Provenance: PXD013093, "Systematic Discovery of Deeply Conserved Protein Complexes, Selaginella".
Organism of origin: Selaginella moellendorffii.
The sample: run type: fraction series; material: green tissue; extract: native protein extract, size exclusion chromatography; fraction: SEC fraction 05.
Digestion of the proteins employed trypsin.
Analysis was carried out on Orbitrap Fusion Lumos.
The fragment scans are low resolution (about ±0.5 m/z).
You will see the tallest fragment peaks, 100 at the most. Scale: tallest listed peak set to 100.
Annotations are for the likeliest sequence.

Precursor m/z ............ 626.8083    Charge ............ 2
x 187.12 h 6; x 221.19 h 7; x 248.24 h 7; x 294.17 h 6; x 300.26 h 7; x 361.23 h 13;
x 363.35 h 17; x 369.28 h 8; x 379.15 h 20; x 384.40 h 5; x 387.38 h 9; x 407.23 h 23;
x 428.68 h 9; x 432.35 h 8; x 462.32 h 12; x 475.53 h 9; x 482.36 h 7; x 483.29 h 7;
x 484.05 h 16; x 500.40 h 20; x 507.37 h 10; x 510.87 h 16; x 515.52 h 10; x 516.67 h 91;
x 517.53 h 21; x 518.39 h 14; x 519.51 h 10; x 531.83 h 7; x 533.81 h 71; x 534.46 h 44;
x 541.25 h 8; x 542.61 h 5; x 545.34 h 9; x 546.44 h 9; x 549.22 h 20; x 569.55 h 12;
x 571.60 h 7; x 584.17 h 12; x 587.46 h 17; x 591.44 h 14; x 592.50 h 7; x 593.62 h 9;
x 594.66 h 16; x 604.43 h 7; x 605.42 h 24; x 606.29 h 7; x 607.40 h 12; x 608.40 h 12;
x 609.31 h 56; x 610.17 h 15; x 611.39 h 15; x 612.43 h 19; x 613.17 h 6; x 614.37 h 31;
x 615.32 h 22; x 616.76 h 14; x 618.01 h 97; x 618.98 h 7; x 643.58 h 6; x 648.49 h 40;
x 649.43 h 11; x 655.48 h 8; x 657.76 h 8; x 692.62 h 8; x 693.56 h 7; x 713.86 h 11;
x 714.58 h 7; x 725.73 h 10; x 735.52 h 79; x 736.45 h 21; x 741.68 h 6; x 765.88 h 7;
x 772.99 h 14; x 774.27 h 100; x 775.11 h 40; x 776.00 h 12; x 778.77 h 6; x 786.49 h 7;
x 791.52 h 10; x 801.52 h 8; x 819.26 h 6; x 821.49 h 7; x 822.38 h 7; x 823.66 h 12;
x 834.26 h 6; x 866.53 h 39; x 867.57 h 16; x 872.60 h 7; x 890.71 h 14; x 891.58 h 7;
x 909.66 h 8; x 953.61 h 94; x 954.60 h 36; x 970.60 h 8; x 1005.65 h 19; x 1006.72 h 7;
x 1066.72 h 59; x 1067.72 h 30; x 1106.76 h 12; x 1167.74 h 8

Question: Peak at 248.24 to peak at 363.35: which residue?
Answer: Subtraction gives 115.11, which matches the residue mass of aspartate (D) (115.03).

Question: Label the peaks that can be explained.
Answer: 248.24 y(2), 363.35 y(3), 462.32 y(4), 591.44 y(5), 648.49 y(6), 735.52 y(7), 866.53 y(8), 953.61 y(9), 1066.72 y(10), 533.81 y(10)++, 187.12 b(2), 300.26 b(3), 387.38 b(4), 518.39 b(5), 605.42 b(6), 791.52 b(8), 890.71 b(9), 1005.65 b(10), 1106.76 b(11), 369.28 b(4)-H2O, 500.40 b(5)-H2O, 587.46 b(6)-H2O, 872.60 b(9)-H2O, 618.01 p-H2O++, 606.29 b(6) 13C, 649.43 y(6) 13C, 736.45 y(7) 13C, 867.57 y(8) 13C, 891.58 b(9) 13C, 954.60 y(9) 13C, 1006.72 b(10) 13C, 1067.72 y(10) 13C

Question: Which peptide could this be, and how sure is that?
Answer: SVISMSGEVDTK
Est. probability: 99%

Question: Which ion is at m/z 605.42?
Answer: Peak m/z 605.42 -> b(6): the first 6 residues (SVISMS), charge 1+.

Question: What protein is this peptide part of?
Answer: Uncharacterized protein (SELMODRAFT_267998, D8RZR8), residues 251 to 262.

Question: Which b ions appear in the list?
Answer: b2, b3, b4, b5, b6, b8, b9, b10 and b11.

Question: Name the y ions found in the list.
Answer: y2, y3, y4, y5, y6, y7, y8, y9 and y10.